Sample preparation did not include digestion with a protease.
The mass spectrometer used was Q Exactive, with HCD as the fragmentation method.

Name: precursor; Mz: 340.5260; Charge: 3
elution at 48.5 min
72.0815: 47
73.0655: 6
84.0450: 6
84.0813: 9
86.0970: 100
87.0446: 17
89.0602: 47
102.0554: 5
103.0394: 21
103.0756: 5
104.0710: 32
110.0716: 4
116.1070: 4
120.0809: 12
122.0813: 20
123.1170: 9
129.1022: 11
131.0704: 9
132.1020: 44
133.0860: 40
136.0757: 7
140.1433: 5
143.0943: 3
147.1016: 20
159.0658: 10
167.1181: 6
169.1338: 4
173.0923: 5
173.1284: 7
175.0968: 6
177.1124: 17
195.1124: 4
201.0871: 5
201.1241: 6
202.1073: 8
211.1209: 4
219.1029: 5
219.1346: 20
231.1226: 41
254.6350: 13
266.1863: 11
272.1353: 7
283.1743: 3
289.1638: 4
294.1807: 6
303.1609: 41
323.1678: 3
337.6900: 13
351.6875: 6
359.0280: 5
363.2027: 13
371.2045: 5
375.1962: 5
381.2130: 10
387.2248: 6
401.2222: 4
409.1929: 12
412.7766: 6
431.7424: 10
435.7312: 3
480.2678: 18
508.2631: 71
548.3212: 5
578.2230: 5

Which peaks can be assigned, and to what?
  132.1020 y(1)
  219.1346 y(2)
  272.1353 b(2)
  409.1929 b(3)
  508.2631 b(4)
  254.6350 b(4)++
  303.1609 b(5)++
  351.6875 b(6)++
  401.2222 b(7)++
  201.1241 y(2)-H2O
  435.7312 b(8)-H2O++
  480.2678 a(4)
  167.1181 internal PP-CO
  195.1124 internal PP
  294.1807 internal VPP
  381.2130 internal PPVS
  72.0815 Imm-V
  86.0970 Imm-L/I
  110.0716 Imm-H

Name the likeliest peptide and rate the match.
  RDHVPPVSL [0.99]